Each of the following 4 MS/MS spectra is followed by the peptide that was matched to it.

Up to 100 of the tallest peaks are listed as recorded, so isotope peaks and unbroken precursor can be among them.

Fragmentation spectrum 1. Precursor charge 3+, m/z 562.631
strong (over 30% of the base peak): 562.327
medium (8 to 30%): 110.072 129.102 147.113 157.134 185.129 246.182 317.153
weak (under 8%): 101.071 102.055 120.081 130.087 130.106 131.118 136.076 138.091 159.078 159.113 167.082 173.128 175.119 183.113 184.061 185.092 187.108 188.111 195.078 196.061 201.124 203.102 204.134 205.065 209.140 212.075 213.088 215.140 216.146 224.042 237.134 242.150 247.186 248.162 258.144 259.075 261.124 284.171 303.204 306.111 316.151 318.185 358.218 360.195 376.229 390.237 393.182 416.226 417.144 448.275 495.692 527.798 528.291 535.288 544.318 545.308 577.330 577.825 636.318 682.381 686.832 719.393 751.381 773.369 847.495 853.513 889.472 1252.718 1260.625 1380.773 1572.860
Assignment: M[Oxidation]GTQVVSNPLAGSRPR (90%)
Fragment matches:
m/z 175.12: y1
m/z 853.51: y8
m/z 527.80: y10^2
m/z 577.33: y11^2
m/z 1252.72: y12
m/z 1380.77: y13
m/z 205.07: b2
m/z 306.11: b3
m/z 682.38: y13-NH3^2
m/z 417.14: b4-NH3
m/z 101.07: imm(Q)

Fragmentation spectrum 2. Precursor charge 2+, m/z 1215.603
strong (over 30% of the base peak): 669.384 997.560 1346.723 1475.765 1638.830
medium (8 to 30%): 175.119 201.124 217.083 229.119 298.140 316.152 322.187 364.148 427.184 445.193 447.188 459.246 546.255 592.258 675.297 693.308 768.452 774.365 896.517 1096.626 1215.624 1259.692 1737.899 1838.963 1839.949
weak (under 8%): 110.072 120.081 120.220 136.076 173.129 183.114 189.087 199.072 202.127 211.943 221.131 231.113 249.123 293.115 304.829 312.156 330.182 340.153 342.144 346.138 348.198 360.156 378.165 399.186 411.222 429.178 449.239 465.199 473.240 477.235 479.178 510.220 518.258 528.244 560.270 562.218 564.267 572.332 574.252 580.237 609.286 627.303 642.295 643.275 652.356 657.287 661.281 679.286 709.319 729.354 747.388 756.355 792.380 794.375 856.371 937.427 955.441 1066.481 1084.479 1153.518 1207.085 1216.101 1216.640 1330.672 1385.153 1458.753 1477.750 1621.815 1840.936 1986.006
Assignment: DISEFTVYESYVTQVPLHFR (99%)
Fragment matches:
m/z 175.12: y1
m/z 322.19: y2
m/z 459.25: y3
m/z 572.33: y4
m/z 669.38: y5
m/z 768.45: y6
m/z 896.52: y7
m/z 997.56: y8
m/z 1096.63: y9
m/z 1259.69: y10
m/z 1346.72: y11
m/z 1475.77: y12
m/z 1638.83: y13
m/z 1737.90: y14
m/z 1986.01: y16
m/z 229.12: b2
m/z 316.15: b3
m/z 445.19: b4
m/z 592.26: b5
m/z 693.31: b6
m/z 792.38: b7
m/z 955.44: b8
m/z 1084.48: b9
m/z 652.36: y5-NH3
m/z 1458.75: y12-NH3
m/z 1621.82: y13-NH3
m/z 298.14: b3-H2O
m/z 427.18: b4-H2O
m/z 574.25: b5-H2O
m/z 675.30: b6-H2O
m/z 774.37: b7-H2O
m/z 937.43: b8-H2O
m/z 1066.48: b9-H2O
m/z 201.12: a2
m/z 564.27: a5
m/z 1207.09: precursor-NH3^2
m/z 189.09: internal SE-CO
m/z 199.07: internal SE-H2O
m/z 217.08: internal SE
m/z 221.13: internal FT-CO
m/z 231.11: internal FT-H2O
m/z 249.12: internal FT
m/z 293.12: internal YE
m/z 346.14: internal SEF-H2O
m/z 360.16: internal EFT-H2O
m/z 364.15: internal SEF
m/z 378.17: internal EFT
m/z 465.20: internal SEFT
m/z 477.24: internal ISEF
m/z 110.07: imm(H)
m/z 120.08: imm(F)
m/z 136.08: imm(Y)
m/z 202.13: a2 isotope

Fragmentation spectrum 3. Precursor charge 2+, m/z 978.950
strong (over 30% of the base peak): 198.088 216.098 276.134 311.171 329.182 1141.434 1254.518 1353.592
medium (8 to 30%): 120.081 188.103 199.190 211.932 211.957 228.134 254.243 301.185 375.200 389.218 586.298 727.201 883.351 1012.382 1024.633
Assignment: NTLFQVIEEMDEEMTK (90%)
Fragment matches:
m/z 883.35: y7
m/z 1012.38: y8
m/z 1141.43: y9
m/z 1254.52: y10
m/z 1353.59: y11
m/z 216.10: b2
m/z 329.18: b3
m/z 198.09: b2-H2O
m/z 311.17: b3-H2O
m/z 586.30: b5-H2O
m/z 188.10: a2
m/z 301.19: a3
m/z 228.13: internal QV
m/z 276.13: internal FQ
m/z 375.20: internal FQV
m/z 389.22: internal LFQ
m/z 120.08: imm(F)

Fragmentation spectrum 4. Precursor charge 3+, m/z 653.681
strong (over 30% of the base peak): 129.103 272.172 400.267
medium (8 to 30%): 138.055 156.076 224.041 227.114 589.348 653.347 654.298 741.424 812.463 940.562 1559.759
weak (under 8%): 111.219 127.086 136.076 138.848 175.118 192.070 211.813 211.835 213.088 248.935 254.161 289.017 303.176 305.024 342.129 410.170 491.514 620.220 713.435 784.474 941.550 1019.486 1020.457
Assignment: AVRETLAAKPDEYDPRK (90%)
Fragment matches:
m/z 400.27: y3
m/z 1019.49: y8
m/z 741.42: b7
m/z 812.46: b8
m/z 940.56: b9
m/z 1559.76: b14
m/z 129.10: y1-H2O
m/z 713.44: a7
m/z 784.47: a8
m/z 213.09: internal PD
m/z 254.16: internal PR
m/z 342.13: internal PDE
m/z 620.22: internal PDEYD
m/z 136.08: imm(Y)

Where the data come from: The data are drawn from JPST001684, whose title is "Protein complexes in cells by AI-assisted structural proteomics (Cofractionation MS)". The sample is from Bacillus subtilis subsp. subtilis str. 168. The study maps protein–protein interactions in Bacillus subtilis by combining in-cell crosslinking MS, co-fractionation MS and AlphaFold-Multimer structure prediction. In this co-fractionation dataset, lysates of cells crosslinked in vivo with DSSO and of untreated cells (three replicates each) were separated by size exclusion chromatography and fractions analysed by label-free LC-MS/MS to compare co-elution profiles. The sample was digested using trypsin. The experiment used Q Exactive as its mass spectrometer.